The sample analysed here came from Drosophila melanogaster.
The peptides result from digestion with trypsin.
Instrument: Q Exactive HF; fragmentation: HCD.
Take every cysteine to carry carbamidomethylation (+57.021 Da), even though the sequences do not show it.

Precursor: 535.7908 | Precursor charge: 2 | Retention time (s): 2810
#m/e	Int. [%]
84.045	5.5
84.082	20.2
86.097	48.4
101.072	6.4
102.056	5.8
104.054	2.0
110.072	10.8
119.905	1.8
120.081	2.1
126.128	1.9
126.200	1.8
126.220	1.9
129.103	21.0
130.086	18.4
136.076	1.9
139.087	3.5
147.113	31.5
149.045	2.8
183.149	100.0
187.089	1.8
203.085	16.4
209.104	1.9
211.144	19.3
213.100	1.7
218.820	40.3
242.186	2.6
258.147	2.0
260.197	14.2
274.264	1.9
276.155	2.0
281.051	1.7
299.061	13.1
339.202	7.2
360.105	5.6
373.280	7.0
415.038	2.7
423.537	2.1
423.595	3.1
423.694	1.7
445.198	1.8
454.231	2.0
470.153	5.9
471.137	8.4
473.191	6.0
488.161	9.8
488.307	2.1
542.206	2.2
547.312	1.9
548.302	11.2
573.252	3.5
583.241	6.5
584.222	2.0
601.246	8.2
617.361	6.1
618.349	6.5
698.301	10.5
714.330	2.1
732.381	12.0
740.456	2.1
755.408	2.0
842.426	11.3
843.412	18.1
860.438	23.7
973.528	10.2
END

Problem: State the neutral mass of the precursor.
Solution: Computed: 1069.567 Da. Method: (m/z − 1.00728) × 2.

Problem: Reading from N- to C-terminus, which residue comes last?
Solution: Lysine [K].

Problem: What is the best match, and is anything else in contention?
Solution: PIQDEDILK, confident, 99%

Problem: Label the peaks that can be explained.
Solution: imm. E-H2O = 84.045, imm. K-NH3 = 84.082, imm. L/I = 86.097, imm. Q = 101.072, imm. E = 102.056, y_1-H2O = 129.103, y_1-NH3 = 130.086, y_1 = 147.113, a_2 = 183.149, b_2 = 211.144, y_2-H2O = 242.186, y_2 = 260.197, b_3 = 339.202, internal DED = 360.105, y_3 = 373.280, b_4 = 454.231, internal DEDI = 473.191, internal QDED = 488.161, y_4 = 488.307, b_6 = 698.301, y_6 = 732.381, y_7-H2O = 842.426, y_7-NH3 = 843.412, y_7 = 860.438, y_8 = 973.528

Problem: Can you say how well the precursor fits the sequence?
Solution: Computed m/z 535.7900, giving +1.4 ppm error.

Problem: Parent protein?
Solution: Fat-body protein 1 (Fbp1, Q04691), residues 538 to 546.

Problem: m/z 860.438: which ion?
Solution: The ion y_7 accounts for m/z 860.438: the last 7 residues (QDEDILK), charge 1+.